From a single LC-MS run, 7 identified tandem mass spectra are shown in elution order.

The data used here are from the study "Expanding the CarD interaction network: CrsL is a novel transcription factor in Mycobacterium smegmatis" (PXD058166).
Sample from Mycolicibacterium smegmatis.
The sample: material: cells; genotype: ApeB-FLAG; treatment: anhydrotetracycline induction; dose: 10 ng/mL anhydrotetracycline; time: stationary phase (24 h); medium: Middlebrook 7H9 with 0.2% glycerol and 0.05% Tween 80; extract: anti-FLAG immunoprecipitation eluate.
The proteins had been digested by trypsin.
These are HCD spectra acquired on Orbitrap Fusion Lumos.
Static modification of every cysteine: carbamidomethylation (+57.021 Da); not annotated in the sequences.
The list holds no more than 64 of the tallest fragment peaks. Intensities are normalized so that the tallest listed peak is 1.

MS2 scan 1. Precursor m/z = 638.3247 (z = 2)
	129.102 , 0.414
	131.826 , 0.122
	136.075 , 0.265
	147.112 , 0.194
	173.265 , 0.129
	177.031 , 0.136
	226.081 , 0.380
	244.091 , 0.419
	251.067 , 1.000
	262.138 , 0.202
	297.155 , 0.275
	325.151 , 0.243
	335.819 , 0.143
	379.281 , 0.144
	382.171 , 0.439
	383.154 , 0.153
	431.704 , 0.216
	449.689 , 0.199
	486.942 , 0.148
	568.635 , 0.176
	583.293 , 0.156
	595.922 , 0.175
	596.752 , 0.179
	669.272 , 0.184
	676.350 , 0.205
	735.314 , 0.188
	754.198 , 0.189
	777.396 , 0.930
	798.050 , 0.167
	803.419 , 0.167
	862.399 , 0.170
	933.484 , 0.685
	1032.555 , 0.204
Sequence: ENVGVTEISAEK
Assignment confidence: 90%
Modifications: none; Elemental formula: C53H90N14O22
Assigned peaks: 129.102 is y1-H2O; 147.112 is y1; 226.081 is b2-H2O; 244.091 is b2; 325.151 is b3-H2O; 382.171 is b4-H2O; 383.154 is b4-NH3; 676.350 is y6; 777.396 is y7; 933.484 is y9; 1032.555 is y10

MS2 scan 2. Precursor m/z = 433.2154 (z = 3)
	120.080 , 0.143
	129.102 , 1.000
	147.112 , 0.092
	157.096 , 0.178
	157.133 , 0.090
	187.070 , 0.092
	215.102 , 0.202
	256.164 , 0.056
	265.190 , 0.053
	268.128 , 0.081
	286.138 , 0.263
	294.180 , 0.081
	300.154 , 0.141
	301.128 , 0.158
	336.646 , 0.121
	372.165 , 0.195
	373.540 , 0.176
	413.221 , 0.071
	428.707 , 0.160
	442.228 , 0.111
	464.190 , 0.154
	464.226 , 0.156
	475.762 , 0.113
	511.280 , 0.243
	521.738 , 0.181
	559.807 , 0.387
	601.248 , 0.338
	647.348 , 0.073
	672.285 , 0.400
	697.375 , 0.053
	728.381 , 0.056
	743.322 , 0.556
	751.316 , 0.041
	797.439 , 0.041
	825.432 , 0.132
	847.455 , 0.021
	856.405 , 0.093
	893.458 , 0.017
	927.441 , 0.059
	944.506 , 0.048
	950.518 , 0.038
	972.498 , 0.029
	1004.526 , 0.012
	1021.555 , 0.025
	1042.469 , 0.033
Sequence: GVVDALAAHCER
Assignment confidence: 99%
Modifications: only the fixed ones; Elemental formula: C53H88N18O18S; Species: Mycolicibacterium smegmatis
Assigned peaks: 129.102 is a2; 157.096 is b2; 187.070 is int(DA); 215.102 is int(VD); 256.164 is b3; 286.138 is int(VDA); 300.154 is int(DAL); 301.128 is y4^2+; 336.646 is y5^2+; 372.165 is y6^2+; 428.707 is y7^2+; 442.228 is b5; 464.190 is y3; 464.226 is y8^2+; 521.738 is y9^2+; 601.248 is y4; 672.285 is y5; 743.322 is y6; 856.405 is y7; 927.441 is y8; 1042.469 is y9

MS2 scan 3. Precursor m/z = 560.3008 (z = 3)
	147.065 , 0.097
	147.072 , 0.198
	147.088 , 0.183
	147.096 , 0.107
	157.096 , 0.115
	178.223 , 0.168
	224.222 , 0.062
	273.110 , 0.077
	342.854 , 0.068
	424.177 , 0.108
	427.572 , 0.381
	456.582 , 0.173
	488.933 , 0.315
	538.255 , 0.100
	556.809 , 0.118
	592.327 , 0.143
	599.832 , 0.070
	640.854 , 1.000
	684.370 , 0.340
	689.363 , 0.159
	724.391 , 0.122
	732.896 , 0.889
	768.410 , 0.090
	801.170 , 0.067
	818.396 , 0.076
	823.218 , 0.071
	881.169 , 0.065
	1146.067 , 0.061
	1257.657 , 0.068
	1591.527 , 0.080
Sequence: (ac)-TAPSPAQITAAPEARR
Assignment confidence: 90%
Modifications: acetylation on the N-terminus; Elemental formula: C71H119N23O24; Species: Mycolicibacterium smegmatis
Assigned peaks: 456.582 is y13^3+; 488.933 is y14^3+; 556.809 is y10^2+; 592.327 is y11^2+; 640.854 is y12^2+; 684.370 is y13^2+; 732.896 is y14^2+; 768.410 is y15^2+

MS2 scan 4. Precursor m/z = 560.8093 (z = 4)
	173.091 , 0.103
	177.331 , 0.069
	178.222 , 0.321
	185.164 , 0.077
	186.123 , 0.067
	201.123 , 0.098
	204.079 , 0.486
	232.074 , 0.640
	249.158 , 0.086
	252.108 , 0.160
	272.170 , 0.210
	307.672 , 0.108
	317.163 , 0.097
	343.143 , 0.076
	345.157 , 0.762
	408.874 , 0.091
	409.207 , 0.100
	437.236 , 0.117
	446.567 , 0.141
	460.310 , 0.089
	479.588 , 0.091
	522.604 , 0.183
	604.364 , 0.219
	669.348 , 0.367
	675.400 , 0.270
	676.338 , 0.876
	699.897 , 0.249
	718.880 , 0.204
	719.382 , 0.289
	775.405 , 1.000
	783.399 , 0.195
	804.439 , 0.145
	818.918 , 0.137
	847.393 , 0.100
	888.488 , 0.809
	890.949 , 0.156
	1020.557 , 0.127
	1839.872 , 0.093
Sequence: HNKVYEAPRELVEASGVTLK
Assignment confidence: 90%
Modifications: none; Elemental formula: C99H162N28O31; Species: Mycolicibacterium smegmatis
Assigned peaks: 252.108 is b2; 408.874 is b10^3+; 409.207 is b10^3+ isotope; 446.567 is b11^3+; 460.310 is y4; 479.588 is b12^3+; 522.604 is b13^3+; 604.364 is y6; 669.348 is b11^2+; 675.400 is y7; 699.897 is y13^2+; 718.880 is b12^2+; 719.382 is b12^2+ isotope; 783.399 is b13^2+; 804.439 is y8; 818.918 is b14^2+; 890.949 is b16^2+
Probable co-eluting peptide: CAIVFQEPR, 2+, precursor 560.28. Ions: 232.074 is b2; 272.170 is y2; 345.157 is b3; 676.338 is y5; 775.405 is y6; 888.488 is y7

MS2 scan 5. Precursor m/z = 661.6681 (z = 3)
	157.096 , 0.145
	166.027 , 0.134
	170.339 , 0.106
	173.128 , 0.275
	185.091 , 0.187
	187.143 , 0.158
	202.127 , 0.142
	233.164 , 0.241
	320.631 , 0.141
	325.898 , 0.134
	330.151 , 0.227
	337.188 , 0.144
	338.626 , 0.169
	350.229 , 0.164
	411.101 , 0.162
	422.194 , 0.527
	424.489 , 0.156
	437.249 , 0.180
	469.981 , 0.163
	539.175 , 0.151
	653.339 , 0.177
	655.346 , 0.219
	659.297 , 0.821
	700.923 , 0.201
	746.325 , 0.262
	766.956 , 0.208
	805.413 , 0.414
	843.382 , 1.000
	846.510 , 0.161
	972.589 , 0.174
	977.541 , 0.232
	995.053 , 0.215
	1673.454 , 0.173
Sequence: FLFKLNVDYPSPEEER
Assignment confidence: 90%
Modifications: none; Elemental formula: C92H135N21O28
Assigned peaks: 157.096 is int(PS-CO); 185.091 is int(PS); 233.164 is a2; 330.151 is y5^2+; 422.194 is y7^2+; 659.297 is y5; 746.325 is y6; 843.382 is y7; 977.541 is b8

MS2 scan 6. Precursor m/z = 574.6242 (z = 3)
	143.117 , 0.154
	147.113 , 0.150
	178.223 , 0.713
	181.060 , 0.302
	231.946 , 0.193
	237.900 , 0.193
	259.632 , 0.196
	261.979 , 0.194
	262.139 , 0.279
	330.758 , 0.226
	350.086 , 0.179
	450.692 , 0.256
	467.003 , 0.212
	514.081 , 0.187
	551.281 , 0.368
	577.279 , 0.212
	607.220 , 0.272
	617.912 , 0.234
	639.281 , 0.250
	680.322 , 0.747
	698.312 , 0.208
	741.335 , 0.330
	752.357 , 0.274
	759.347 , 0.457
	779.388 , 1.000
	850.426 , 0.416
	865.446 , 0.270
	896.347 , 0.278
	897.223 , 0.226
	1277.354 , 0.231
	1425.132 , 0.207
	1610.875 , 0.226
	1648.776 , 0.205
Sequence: TSQAELELAVEEFGAK
Assignment confidence: 90%
Modifications: none; Elemental formula: C75H120N18O28; Species: Mycolicibacterium smegmatis
Assigned peaks: 147.113 is y1; 551.281 is y5; 680.322 is y6; 741.335 is b7-H2O; 759.347 is b7; 779.388 is y7; 850.426 is y8

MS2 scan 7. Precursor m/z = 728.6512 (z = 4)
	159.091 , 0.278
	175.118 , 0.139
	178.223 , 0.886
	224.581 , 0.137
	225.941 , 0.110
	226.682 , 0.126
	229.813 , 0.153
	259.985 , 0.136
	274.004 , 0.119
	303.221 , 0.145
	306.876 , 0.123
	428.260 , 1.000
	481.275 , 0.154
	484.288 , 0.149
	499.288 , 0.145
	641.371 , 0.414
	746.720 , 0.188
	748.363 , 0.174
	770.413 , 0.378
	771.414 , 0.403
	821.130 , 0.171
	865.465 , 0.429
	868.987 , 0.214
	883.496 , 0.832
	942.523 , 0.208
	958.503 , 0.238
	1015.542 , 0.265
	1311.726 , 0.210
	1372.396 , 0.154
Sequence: EKAGLPPATYFAGGKIQWILENVPGVR
Assignment confidence: 90%
Modifications: none; Elemental formula: C136H211N35O36; Species: Mycolicibacterium smegmatis
Assigned peaks: 159.091 is immonium W; 175.118 is y1; 428.260 is y4; 481.275 is b5-H2O; 499.288 is b5; 641.371 is y6; 770.413 is y7; 868.987 is y16^2+; 883.496 is y8; 942.523 is y17^2+; 958.503 is b18^2+; 1015.542 is y18-NH3^2+